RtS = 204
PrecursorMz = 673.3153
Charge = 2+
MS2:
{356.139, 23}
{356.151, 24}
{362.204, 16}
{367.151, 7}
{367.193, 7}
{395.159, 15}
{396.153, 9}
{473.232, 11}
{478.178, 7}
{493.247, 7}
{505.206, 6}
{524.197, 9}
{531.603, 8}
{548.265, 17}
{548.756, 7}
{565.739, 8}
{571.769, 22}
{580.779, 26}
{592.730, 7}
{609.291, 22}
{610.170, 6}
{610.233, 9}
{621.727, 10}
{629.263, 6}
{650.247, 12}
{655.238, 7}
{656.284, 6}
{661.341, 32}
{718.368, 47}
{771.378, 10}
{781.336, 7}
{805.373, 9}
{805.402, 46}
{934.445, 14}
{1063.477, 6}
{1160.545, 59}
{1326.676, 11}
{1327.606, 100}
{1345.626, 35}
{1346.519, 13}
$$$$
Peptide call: QGPEESGLGE[Carbamidomethyl]GTK, doubtful; alternatively QGPEESGLGEGTK[Carbamidomethyl], doubtful
Same sequence; the site is what is uncertain.
Precursor neutral mass: 1344.616 Da
Annotation (top candidate): 548.27 = y5, 661.34 = y6, 718.37 = y7, 805.40 = y8, 934.45 = y9, 1063.48 = y10, 1160.55 = y11, 580.78 = y11^2, 609.29 = y12^2, 473.23 = y4-H2O, 571.77 = y11-H2O^2, 395.16 = b4-NH3, 524.20 = b5-NH3, 781.34 = b8-NH3, 1345.63 = precursor

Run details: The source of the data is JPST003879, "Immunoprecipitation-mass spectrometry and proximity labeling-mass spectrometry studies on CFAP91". Sample organism: Mus musculus. The sample: method: nanoLC-MS/MS, timsTOF Pro. The proteins were cleaved with trypsin.